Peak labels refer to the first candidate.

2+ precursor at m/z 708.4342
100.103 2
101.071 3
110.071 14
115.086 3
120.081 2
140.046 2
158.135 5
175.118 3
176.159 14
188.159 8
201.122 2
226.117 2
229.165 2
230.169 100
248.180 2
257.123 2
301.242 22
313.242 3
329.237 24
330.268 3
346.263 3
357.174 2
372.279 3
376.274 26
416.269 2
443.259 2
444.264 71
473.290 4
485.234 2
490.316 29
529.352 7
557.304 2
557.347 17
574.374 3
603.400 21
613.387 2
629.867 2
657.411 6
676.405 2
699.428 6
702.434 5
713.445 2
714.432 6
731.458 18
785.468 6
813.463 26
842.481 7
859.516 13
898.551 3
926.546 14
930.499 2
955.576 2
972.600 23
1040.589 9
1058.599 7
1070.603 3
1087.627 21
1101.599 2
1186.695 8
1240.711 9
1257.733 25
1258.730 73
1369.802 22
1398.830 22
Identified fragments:
101.071 → immonium Q
230.169 → intact tag
257.123 → int QQ
301.242 → a1
329.237 → b1
357.174 → int DLQ
376.274 → y1
416.269 → a2
444.264 → b2
473.290 → y2-17
485.234 → int DLQQ
490.316 → y2
529.352 → a3
557.347 → b3
603.400 → y3
699.428 → parent-18^2
713.445 → y4-18
714.432 → y4-17
731.458 → y4
785.468 → a5
813.463 → b5
859.516 → y5
898.551 → a6
926.546 → b6
955.576 → y6-17
972.600 → y6
1040.589 → b7
1070.603 → y7-17
1087.627 → y7
Putative peptide: (tmt)-VDLQQLNK(tmt)
ID confidence: very high, 99%
Formula: C57[13C]8H112N14[15N]2O18 | Error: -0.8 ppm | Matched intensity: 64% | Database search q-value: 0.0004 | Neutral mass: 1414.854 Da

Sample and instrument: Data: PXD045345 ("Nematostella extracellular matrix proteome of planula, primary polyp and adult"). Biological source: Nematostella vectensis. The sample: material: decellularized mesoglea (extracellular matrix). The sample was digested using trypsin. Instrument | Q Exactive.